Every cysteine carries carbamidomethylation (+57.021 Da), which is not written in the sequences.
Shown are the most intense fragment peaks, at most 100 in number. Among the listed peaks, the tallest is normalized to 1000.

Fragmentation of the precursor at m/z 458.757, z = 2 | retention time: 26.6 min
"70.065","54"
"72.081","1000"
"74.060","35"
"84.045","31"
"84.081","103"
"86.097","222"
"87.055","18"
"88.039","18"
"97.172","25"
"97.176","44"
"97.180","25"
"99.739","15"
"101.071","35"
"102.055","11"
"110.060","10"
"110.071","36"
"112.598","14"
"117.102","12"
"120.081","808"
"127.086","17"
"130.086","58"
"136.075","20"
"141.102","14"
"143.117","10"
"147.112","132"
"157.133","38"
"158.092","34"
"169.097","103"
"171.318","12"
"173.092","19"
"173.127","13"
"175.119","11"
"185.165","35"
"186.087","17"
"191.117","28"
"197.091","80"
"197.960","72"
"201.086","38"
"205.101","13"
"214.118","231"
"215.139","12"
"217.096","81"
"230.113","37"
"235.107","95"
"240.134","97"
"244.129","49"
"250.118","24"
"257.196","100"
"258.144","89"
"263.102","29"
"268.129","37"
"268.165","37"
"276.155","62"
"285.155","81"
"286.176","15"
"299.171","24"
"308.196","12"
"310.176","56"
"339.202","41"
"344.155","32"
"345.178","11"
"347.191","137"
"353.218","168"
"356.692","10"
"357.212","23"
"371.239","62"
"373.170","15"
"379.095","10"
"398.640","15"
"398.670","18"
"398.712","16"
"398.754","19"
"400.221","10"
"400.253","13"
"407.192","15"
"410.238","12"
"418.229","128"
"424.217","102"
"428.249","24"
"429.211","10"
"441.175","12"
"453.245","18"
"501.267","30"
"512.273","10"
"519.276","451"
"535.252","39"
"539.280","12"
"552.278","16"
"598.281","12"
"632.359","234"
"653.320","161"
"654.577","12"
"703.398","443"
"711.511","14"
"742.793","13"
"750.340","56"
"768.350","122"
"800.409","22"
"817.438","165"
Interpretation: VNALTAAEK (near certain)
Formula: C39H69N11O14
Backbone bonds with an ion: 8 of 8
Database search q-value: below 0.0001
Observed mass: 915.499 Da
Residues whose order the peaks leave open: none
What each peak is:
ion	m/z
immonium V	72.081
immonium T	74.060
immonium E-H2O	84.045
immonium K-NH3	84.081
immonium L/I	86.097
immonium N	87.055
immonium E	102.055
y1-NH3	130.086
y1	147.112
internal NA-CO	158.092
internal TA	173.092
internal NA	186.087
b2-NH3	197.091
internal AE	201.086
b2	214.118
internal LT	215.139
internal TAA	244.129
y2-H2O	258.144
b3-NH3	268.129
internal ALT-H2O	268.165
y2	276.155
b3	285.155
internal ALT	286.176
internal NAL	299.171
y3	347.191
internal ALTA	357.212
internal TAAE	373.170
y4-H2O	400.221
y4	418.229
y5-H2O	501.267
y5	519.276
y6	632.359
y7	703.398
y8-NH3	800.409
y8	817.438
Another precursor seems to contribute: FDTQNYK [z=2] - b2 263.102, y2 310.176, y3 424.217, y4 552.278, y5 653.320, y6 768.350

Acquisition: Sample origin: Schistosoma mansoni. Sample details: material: esophageal fragment of adult worm; time: adult, 45 days after mouse infection. Digestion: trypsin. Acquisition instrument: Q Exactive HF.